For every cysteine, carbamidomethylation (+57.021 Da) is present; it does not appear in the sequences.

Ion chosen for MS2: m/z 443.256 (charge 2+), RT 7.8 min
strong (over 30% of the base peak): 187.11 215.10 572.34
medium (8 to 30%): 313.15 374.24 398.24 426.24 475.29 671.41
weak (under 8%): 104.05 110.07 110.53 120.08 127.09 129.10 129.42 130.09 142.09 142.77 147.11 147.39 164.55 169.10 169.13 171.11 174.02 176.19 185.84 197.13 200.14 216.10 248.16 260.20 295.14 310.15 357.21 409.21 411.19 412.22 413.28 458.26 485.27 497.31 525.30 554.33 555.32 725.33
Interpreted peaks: 147.11: y1 +K, 260.20: y2 +L, 374.24: y3 +N, 475.29: y4 +T, 572.34: y5 +P, 671.41: y6 +V, 215.10: b2 +DV, 129.10: y1-H2O, 130.09: y1-NH3, 357.21: y3-NH3, 458.26: y4-NH3, 554.33: y5-H2O, 555.32: y5-NH3, 187.11: a2, 169.13: int VP-CO, 197.13: int VP, 295.14: int PTN-H2O, 313.15: int PTN, 412.22: int VPTN, 426.24: int PTNL
Best candidate: DVVPTNLK 99%
Chemical formula: C39H68N10O13
Explained intensity: 84%
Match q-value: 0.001
Precursor neutral mass: 884.497 Da

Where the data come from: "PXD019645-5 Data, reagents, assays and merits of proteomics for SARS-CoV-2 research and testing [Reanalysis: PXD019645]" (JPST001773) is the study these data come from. Peptides were generated by digestion with trypsin. Analysis was carried out on Orbitrap Fusion Lumos.